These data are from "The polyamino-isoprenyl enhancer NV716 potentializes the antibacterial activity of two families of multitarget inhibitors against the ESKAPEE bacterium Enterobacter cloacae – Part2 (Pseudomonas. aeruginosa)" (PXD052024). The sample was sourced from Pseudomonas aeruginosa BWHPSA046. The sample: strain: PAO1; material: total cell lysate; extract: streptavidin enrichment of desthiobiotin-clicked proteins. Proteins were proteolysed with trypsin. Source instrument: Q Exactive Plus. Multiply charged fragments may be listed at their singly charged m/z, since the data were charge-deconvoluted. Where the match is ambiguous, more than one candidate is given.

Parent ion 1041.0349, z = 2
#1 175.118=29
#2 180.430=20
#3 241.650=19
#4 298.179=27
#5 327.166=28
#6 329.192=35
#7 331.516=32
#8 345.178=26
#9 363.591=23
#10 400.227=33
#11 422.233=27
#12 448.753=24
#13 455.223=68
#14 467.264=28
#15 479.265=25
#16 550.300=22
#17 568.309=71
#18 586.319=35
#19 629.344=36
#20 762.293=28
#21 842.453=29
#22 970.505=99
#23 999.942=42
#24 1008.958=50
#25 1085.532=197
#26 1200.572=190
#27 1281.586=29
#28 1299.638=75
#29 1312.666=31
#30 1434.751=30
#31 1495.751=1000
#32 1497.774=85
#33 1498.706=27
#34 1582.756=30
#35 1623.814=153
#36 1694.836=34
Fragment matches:
y1 +R 175.118
y3 +GP 329.192
y4 +A 400.227
y6 +QT 629.344
y8 +NV 842.453
y9 +Q 970.505
y10 +N[+0.9840] 1085.532
y11 +D 1200.572
y12 +V 1299.638
y14 +PV 1495.751
y16 +GA 1623.814
y17 +A 1694.836
b7 586.319
b3-18 298.179
b7-18 568.309
int. TAGP 327.166
int. TTAA 345.178
Candidates:
1) LTTAAGAPVVDN[+0.9840]QNVQTAGPR	95%
Chemical formula: C87H145N27O32
Explained intensity: 77%
Bond coverage: 12 of 20
From protein: Catalase A (katA, O52762)
Species: Pseudomonas aeruginosa